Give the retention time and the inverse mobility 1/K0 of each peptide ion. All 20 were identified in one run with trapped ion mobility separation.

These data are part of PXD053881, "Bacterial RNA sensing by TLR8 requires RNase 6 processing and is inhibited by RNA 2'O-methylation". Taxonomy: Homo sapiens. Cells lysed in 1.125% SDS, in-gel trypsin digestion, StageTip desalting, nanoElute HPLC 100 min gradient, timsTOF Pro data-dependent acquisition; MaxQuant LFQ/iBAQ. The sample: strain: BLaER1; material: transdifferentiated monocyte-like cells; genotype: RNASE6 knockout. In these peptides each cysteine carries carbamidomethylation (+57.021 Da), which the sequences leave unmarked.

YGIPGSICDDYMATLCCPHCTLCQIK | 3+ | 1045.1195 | 77.4 min | 1.043
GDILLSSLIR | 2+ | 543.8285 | 77.1 min | 0.882
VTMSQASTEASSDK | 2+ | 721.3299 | 12.7 min | 0.969
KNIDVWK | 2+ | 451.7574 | 16.1 min | 0.789
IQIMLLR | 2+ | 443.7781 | 65.2 min | 0.798
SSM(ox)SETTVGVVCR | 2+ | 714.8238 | 19.5 min | 0.950
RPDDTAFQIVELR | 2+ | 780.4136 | 62.6 min | 1.012
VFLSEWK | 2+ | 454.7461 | 51.5 min | 0.777
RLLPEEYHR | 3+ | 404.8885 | 15.1 min | 0.727
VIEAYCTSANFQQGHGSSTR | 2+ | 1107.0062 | 29.3 min | 1.250
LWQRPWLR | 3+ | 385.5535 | 44.1 min | 0.735
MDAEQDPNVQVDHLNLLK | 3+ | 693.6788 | 62.3 min | 0.851
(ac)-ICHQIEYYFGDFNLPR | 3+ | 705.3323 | 86.5 min | 0.939
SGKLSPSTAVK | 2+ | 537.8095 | 6.8 min | 0.870
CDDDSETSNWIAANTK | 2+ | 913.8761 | 44.0 min | 1.076
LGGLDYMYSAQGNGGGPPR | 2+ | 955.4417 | 60.4 min | 1.104
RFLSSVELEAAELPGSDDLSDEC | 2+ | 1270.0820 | 79.9 min | 1.300
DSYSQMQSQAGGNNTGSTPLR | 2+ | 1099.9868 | 34.4 min | 1.164
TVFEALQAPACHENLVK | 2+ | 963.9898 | 59.1 min | 1.156
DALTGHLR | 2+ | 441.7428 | 15.3 min | 0.818